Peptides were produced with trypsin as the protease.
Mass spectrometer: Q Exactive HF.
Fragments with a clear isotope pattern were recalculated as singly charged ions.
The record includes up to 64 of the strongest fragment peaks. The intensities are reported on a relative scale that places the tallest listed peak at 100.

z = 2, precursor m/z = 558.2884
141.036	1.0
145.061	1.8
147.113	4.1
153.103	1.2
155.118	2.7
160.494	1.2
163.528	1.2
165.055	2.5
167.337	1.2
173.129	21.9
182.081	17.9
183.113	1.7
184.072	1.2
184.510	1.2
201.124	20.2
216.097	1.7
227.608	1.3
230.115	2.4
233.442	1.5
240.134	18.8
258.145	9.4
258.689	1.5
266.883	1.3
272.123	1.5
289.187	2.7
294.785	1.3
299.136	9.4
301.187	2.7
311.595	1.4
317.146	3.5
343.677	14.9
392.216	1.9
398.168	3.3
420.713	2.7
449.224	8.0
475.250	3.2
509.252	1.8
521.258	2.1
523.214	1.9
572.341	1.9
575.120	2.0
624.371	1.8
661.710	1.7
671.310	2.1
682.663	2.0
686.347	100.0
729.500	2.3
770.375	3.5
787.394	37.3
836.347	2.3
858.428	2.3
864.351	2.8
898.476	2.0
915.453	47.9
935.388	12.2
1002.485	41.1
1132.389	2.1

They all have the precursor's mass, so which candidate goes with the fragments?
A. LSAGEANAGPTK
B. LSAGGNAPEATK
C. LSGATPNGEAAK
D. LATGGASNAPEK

C
Series b and y, matched ions: 5 for A, 5 for B, 11 for C and 2 for D.

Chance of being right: 0.99
Explained peaks: SG internal 145.061, y1 147.113, a2 173.129, b2-H2O 183.113, b2 201.124, SGA internal 216.097, GAT internal 230.115, b3-H2O 240.134, b3 258.145, EAA internal 272.123, y3 289.187, SGAT internal 317.146, y7^2 343.677, PNGE internal 398.168, y9-H2O^2 420.713, y10-H2O^2 449.224, y5 475.250, y7 686.347, y8-NH3 770.375, y8 787.394, y9 858.428, y10 915.453, y11 1002.485